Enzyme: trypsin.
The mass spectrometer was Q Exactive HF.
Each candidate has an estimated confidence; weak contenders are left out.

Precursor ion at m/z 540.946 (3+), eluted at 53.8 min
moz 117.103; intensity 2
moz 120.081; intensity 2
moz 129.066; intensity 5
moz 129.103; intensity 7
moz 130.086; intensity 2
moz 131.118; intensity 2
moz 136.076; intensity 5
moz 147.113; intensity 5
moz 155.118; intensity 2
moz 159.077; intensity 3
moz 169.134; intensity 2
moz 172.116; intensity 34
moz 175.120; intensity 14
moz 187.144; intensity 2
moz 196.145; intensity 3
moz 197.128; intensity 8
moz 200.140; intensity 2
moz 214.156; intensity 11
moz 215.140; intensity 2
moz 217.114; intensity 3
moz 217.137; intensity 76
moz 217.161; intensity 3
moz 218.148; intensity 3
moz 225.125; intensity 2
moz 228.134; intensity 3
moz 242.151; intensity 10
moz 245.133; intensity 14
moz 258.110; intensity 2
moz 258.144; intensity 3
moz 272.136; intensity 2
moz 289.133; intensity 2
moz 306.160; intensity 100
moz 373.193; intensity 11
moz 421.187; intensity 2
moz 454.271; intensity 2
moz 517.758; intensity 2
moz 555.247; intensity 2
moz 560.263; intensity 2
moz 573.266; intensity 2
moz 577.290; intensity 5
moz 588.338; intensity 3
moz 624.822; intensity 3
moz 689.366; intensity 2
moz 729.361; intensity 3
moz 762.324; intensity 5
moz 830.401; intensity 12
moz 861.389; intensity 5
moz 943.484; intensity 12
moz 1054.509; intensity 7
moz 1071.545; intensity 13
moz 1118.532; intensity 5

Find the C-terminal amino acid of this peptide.
Arginine, symbol R.

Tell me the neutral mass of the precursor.
Subtract 1.00728 from the m/z and multiply the result by 3: 1619.816 Da.

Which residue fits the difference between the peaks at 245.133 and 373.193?
The residue matching the gap of 128.060 is glutamine (Q), residue mass 128.059.

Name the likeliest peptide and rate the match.
MLQITGVVSDRDMR
Est. probability: 0.99

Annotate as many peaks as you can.
175.12,y1 +R
306.16,y2 +M
421.19,y3 +D
577.29,y4 +R
517.76,y9^2
624.82,y11^2 +IT
245.13,b2 +ML
373.19,b3 +Q
289.13,y2-NH3
560.26,y4-NH3
762.32,y6-NH3
861.39,y7-NH3
1118.53,y10-NH3
217.14,a2
159.08,int TG
187.14,int IT-CO
197.13,int IT-H2O
214.16,int LQ-CO
215.14,int IT
242.15,int LQ
258.14,int TGV
272.14,int DR

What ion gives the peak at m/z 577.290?
The ion at m/z 577.290 is y4, corresponding to the last 4 residues (RDMR), charge 1+.

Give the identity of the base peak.
m/z 306.160 corresponds to y2, i.e. the last 2 residues (MR), charge 1+.